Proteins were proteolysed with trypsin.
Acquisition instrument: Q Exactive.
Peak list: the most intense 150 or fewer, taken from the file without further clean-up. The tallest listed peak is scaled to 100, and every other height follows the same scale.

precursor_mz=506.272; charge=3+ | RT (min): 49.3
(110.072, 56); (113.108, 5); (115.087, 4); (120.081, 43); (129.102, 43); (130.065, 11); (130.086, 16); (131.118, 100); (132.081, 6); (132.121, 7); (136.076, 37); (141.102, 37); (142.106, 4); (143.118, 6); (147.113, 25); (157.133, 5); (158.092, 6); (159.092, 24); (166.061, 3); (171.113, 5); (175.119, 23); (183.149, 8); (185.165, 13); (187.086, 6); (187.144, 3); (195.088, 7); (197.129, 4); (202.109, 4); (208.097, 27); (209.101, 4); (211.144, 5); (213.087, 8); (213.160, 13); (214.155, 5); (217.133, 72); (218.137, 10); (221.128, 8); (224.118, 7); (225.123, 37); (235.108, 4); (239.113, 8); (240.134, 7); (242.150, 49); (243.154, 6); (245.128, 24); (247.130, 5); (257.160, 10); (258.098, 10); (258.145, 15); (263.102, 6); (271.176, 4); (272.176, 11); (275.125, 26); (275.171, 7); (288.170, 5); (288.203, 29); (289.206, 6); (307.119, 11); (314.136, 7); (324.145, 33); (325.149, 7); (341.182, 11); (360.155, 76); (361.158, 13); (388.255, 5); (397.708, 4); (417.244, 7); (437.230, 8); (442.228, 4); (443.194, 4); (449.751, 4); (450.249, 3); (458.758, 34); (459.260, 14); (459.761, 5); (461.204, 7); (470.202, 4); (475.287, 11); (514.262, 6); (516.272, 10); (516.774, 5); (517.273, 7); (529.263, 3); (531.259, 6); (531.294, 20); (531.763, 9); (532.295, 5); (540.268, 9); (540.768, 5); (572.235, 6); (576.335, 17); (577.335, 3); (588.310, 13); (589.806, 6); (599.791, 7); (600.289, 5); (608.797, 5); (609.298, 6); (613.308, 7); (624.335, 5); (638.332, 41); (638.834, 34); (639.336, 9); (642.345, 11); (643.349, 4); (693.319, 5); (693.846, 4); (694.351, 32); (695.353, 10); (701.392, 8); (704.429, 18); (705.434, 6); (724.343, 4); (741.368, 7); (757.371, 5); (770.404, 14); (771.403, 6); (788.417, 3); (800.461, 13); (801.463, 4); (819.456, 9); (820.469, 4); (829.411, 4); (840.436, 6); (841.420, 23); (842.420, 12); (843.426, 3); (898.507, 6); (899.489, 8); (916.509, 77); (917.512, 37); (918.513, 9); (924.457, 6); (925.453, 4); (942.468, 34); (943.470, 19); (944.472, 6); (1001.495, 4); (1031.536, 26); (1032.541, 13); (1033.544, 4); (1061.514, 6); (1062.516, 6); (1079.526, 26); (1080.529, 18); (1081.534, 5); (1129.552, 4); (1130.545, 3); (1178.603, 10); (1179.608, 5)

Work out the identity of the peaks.
y1 (147.11) | y2 (275.17) | y3 (388.26) | y4 (475.29) | y5 (576.34) | y6 (704.43) | y7 (819.46) | y8 (916.51) | y8(2+) (458.76) | y9 (1031.54) | y9(2+) (516.27) | y10 (1178.60) | y10(2+) (589.81) | y11(2+) (638.33) | b2 (242.15) | b10 (1129.55) | y1-H2O (129.10) | y1-NH3 (130.09) | y2-H2O (257.16) | y2-NH3 (258.15) | y8-H2O (898.51) | y8-NH3 (899.49) | y8-H2O(2+) (449.75) | y12-NH3(2+) (693.85) | b2-NH3 (225.12) | b11-NH3(2+) (613.31) | a2 (214.16) | PDK internal (341.18) | PFD internal (360.16) | PDKT internal (442.23) | PDKTS internal (529.26) | PFDPD internal (572.24) | PDKTSL internal (642.35) | F immonium (120.08) | b2 isotope (243.15) | PFD internal isotope (361.16) | y8-H2O(2+) isotope (450.25) | y8(2+) isotope (459.26) | y8(2+) 2nd isotope (459.76) | y9(2+) isotope (516.77) | y5 isotope (577.34) | y11(2+) isotope (638.83) | y11(2+) 2nd isotope (639.34) | PDKTSL internal isotope (643.35) | y6 isotope (705.43) | y8 isotope (917.51) | y8 2nd isotope (918.51) | y9 isotope (1032.54) | y9 2nd isotope (1033.54) | y10 isotope (1179.61)

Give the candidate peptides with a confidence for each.
LQPFDPDKTSLQK
Match confidence: high

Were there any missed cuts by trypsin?
Cleavage was missed after K8, for a total of 1.